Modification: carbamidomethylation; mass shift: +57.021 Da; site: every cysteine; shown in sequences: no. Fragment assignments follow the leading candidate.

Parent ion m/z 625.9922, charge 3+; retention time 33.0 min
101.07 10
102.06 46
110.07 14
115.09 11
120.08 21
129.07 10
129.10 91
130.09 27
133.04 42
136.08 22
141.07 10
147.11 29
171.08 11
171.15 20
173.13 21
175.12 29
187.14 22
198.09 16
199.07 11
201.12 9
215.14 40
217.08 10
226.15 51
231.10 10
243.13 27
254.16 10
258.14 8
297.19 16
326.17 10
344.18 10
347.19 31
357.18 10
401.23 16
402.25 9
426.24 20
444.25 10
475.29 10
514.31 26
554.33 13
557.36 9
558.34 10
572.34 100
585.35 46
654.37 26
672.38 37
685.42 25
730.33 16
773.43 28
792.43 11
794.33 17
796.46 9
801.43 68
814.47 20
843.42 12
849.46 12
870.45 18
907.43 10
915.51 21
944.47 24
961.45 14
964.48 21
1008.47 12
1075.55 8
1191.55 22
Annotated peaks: 147.11: y1 +K | 347.19: y3 +AE | 475.29: y4 +K | 572.34: y5 +P | 685.42: y6 +L | 814.47: y7 +E | 915.51: y8 +T | 1075.55: y9 +C | 254.16: b2 +RP | 401.23: b3 +F | 514.31: b4 +L | 585.35: b5 +A | 672.38: b6 +S | 801.43: b7 +E | 961.45: b8 +C | 1191.55: b10 +TE | 129.10: y1-H2O | 130.09: y1-NH3 | 258.14: y2-H2O | 554.33: y5-H2O | 796.46: y7-H2O | 654.37: b6-H2O | 557.36: a5 | 773.43: a7 | 199.07: internal SE-H2O | 215.14: internal EL-CO | 217.08: internal SE | 226.15: internal PK | 231.10: internal TE | 243.13: internal EL | 297.19: internal PKA | 326.17: internal TEL-H2O | 344.18: internal TEL | 426.24: internal PKAE | 102.06: imm(E) | 120.08: imm(F) | 133.04: imm(C(cam))
What it could be:
#1 RPFLASECTELPKAEK - 99%
Modified residues: only the fixed ones
Monoisotopic mass: 1874.9560 Da
Matched intensity: 72%
Protein match: Pre-mRNA-splicing factor ISY1 homolog (ISY1, Q9ULR0)
Location: 29-44
Protein's organism: Homo sapiens
Precursor neutral mass: 1874.955 Da

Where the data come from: Origin (species): Homo sapiens. Sample details: material: peripheral blood mononuclear cells; treatment: inflammatory stimulation plus dexamethasone; extract: nuclear proteins; method: Q Exactive LC-MS/MS. The proteins were cleaved with trypsin. Peptides were fragmented with HCD.